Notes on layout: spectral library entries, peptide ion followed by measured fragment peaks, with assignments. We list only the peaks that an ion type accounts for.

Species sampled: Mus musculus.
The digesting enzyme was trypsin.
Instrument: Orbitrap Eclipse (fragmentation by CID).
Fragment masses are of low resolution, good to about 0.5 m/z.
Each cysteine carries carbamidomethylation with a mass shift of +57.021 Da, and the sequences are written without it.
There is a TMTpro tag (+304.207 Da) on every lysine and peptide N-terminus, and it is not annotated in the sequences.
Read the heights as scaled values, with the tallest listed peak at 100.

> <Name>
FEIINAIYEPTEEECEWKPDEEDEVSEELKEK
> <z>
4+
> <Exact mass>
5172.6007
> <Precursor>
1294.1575
|M/Z|abundance|assignment|
|---:|---:|---:|
|451.43|8.1|y1|
|694.57|20.8|b3|
|807.47|13.3|b4|
|921.60|19.6|b5|
|922.55|13.2|b5 isotope|
|992.48|23.1|b6|
|1012.79|10.8|y3|
|1105.62|43.5|b7|
|1106.67|23.7|b7 isotope|
|1237.77|12.6|y5-17|
|1260.07|100.0|y23^3+|
|1268.88|9.0|b8|
|1357.19|13.0|y25^3+|
|1397.74|22.7|b9|
|1446.22|26.2|b18^2+|
|1494.86|44.7|b10|
|1660.99|9.9|y19^2+|
|1725.64|10.7|y20^2+|
|1889.25|15.7|y23^2+|
ID confidence: 99%